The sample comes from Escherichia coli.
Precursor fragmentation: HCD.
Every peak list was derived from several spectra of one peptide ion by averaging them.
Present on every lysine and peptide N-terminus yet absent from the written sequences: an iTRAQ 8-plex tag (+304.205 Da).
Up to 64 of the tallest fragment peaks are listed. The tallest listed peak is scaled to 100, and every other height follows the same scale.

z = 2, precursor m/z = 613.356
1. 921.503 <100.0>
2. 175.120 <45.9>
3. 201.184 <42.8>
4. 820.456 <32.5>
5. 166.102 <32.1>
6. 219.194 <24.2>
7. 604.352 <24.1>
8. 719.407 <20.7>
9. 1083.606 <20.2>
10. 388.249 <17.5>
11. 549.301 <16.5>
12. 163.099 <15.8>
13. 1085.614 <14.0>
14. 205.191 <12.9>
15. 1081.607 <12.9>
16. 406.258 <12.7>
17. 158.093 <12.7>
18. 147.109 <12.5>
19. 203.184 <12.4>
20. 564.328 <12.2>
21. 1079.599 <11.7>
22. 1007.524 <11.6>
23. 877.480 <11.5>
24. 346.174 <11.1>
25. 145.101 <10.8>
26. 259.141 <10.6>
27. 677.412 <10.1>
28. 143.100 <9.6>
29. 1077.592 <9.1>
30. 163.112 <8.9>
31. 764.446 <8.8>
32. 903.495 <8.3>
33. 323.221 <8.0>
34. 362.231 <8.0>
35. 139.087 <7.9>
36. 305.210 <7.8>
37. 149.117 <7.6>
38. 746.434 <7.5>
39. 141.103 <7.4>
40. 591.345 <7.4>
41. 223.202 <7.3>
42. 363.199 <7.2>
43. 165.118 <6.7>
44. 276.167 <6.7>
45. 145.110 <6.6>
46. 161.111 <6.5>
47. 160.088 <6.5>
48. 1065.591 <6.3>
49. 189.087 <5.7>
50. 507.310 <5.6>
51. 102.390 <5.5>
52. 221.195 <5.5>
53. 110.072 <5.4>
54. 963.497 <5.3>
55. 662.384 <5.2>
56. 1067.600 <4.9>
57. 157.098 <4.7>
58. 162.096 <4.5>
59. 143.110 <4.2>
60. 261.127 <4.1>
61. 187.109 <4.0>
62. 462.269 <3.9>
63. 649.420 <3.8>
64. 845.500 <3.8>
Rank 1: TTGISVSTR [0.99]
Mods: only the fixed ones
Chemical formula: C44[13C]7H92N15[15N]O18
Bond coverage: 8 of 8
From protein: Metalloprotease PmbA (pmbA, P0AFK0)
Protein positions: 43-51
Species: Escherichia coli
Assigned peaks: y1-NH3 = 158.09 | y1 = 175.12 | y2-NH3 = 259.14 | y2 = 276.17 | whole tag = 305.21 | y3-NH3 = 346.17 | y3 = 363.20 | b1 = 406.26 | y4 = 462.27 | b2 = 507.31 | y5 = 549.30 | b3 = 564.33 | prec-H2O²⁺ = 604.35 | a4 = 649.42 | y6 = 662.38 | b4 = 677.41 | y7 = 719.41 | b5-H2O = 746.43 | b5 = 764.45 | y8 = 820.46 | b6-H2O = 845.50